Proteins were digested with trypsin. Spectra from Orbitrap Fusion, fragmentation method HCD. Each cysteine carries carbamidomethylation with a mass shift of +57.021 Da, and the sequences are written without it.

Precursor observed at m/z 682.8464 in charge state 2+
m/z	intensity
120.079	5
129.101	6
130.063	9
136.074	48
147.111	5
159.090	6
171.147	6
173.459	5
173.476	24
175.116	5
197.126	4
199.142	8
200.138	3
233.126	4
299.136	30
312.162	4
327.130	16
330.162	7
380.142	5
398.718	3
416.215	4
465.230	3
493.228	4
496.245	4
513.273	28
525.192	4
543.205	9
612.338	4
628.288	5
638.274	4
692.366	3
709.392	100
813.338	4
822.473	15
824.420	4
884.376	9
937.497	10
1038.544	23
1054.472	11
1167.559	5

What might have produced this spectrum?
YYTDLPVPSPGR (confidence 99%)

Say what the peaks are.
y1	175.116
y4	416.215
y5	513.273
y6	612.338
y7	709.392
y8	822.473
y9	937.497
y10	1038.544
b2	327.130
b4	543.205
y3-NH3	312.162
y5-NH3	496.245
y7-NH3	692.366
b4-H2O	525.192
b5-H2O	638.274
a2	299.136
int PV	197.126
int TDL	330.162
int YTD	380.142
imm. Y	136.074